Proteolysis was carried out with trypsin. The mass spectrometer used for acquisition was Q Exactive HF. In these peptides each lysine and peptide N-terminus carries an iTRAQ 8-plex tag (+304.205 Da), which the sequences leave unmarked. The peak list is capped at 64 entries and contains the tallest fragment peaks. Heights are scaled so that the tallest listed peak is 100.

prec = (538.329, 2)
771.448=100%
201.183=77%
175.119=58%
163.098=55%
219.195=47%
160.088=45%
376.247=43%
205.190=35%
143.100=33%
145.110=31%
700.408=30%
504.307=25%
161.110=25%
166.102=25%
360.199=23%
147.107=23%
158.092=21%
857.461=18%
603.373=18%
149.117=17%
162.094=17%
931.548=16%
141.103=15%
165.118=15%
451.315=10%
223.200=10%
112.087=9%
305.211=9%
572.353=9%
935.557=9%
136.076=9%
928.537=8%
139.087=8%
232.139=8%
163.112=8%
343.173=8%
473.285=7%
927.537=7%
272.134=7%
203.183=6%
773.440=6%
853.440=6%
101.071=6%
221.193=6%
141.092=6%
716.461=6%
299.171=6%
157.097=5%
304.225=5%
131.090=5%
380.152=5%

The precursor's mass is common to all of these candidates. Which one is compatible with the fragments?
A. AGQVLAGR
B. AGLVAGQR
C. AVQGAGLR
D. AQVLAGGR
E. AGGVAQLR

AQVLAGGR, option D. The number of matched b and y ions is 4 for A, 5 for B, 5 for C, 10 for D and 3 for E.

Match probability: 99%
Peaks accounted for: 175.119 [y1] | 376.247 [b1] | 700.408 [y7] | 504.307 [b2] | 360.199 [y4] | 158.092 [y1-NH3] | 603.373 [b3] | 112.087 [imm(R-NH3)] | 305.211 [whole tag] | 572.353 [y6] | 232.139 [y2] | 343.173 [y4-NH3] | 473.285 [y5] | 272.134 [y3-NH3] | 101.071 [imm(Q)] | 716.461 [b4] | 299.171 [int. LAGG]